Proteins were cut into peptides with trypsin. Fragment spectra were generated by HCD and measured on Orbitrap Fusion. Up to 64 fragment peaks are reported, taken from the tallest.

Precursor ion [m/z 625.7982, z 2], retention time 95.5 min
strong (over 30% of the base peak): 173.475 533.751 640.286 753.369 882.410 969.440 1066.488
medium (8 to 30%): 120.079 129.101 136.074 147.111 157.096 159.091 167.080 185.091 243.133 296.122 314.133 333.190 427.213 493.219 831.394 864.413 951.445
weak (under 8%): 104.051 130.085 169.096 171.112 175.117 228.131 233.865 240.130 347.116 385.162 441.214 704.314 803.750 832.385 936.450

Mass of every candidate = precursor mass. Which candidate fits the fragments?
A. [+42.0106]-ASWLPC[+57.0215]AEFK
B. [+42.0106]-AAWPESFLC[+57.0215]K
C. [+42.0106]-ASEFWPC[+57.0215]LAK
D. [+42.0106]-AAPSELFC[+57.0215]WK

Best fit: D
For the b and y ions, the match counts are 2 for A, 4 for B, 1 for C and 10 for D.

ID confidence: near certain, 99%
Interpreted peaks:
m/z 120.08: imm. F
m/z 129.10: y1-H2O
m/z 130.09: y1-NH3
m/z 147.11: y1
m/z 157.10: a2
m/z 159.09: imm. W
m/z 167.08: b2-H2O
m/z 169.10: int AP
m/z 185.09: b2
m/z 243.13: int EL
m/z 296.12: int PSE-H2O
m/z 314.13: int PSE
m/z 333.19: y2
m/z 347.12: int C[+57.0215]W
m/z 427.21: int PSEL
m/z 493.22: y3
m/z 533.75: y8(2+)
m/z 640.29: y4
m/z 753.37: y5
m/z 882.41: y6
m/z 969.44: y7
m/z 1066.49: y8